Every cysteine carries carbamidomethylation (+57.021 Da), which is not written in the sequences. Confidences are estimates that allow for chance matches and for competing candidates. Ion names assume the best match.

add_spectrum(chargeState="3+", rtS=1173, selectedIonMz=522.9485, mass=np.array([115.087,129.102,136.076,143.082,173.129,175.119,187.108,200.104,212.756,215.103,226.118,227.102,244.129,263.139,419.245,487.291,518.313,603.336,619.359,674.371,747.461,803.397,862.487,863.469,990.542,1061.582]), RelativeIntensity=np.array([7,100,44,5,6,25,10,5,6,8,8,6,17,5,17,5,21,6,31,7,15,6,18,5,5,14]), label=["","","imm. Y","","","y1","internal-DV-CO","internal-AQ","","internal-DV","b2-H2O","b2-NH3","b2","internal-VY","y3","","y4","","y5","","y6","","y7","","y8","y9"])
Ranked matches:
1. KDVYAQDKTVIMR [99%]
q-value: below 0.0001
Neutral mass: 1565.824 Da

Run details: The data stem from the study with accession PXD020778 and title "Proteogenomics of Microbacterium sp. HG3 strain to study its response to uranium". Sample origin: Microbacterium sp. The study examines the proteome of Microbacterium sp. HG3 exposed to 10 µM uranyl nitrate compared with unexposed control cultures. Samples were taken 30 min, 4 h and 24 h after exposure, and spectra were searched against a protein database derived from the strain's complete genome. Experimental condition: strain: HG3. Cleavage enzyme: trypsin. For these measurements the instrument was Q Exactive HF.